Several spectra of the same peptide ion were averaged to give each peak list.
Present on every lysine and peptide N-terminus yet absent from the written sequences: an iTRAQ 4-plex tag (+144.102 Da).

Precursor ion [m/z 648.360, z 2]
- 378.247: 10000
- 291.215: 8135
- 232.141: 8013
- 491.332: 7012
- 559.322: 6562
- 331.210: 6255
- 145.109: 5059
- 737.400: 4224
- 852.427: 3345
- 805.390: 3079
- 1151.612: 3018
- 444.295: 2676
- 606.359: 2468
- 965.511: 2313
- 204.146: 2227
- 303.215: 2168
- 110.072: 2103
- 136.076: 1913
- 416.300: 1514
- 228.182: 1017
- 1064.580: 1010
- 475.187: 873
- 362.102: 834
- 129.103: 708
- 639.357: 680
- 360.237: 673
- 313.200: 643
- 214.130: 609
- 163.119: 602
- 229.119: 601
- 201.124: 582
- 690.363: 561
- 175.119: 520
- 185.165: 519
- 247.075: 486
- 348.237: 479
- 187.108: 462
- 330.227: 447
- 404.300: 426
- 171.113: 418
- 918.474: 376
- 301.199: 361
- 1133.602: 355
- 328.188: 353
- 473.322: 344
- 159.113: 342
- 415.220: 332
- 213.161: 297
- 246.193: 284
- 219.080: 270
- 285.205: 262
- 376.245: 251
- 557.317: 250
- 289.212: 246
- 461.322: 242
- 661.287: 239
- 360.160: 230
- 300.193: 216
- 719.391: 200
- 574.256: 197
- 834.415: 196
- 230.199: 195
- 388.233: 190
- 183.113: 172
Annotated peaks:
291.22  y_1 +K
378.25  y_2 +S
491.33  y_3 +I
606.36  y_4 +D
737.40  y_5 +M
852.43  y_6 +D
965.51  y_7 +L
1064.58  y_8 +V
232.14  b_1 +S
331.21  b_2 +V
444.30  b_3 +L
559.32  b_4 +D
690.36  b_5 +M
805.39  b_6 +D
918.47  b_7 +I
360.24  y_2-18
473.32  y_3-18
719.39  y_5-18
834.42  y_6-18
313.20  b_2-18
204.15  a_1
303.22  a_2
416.30  a_3
639.36  precursor-18^2
183.11  internal IS-18
185.17  internal VL-28
201.12  internal IS
213.16  internal VL
219.08  internal DM-28
229.12  internal LD
247.08  internal DM
328.19  internal VLD
360.16  internal LDM
362.10  internal DMD
475.19  internal LDMD
145.11  intact tag
Likeliest peptide: SVLDMDISK
Probability: 99%
Monoisotopic mass: 1294.7046 Da
Intensity explained: 84%
Cleavages seen: 8 of 8

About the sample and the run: Material from Plasmodium falciparum was analysed. Ion dissociation was performed by HCD.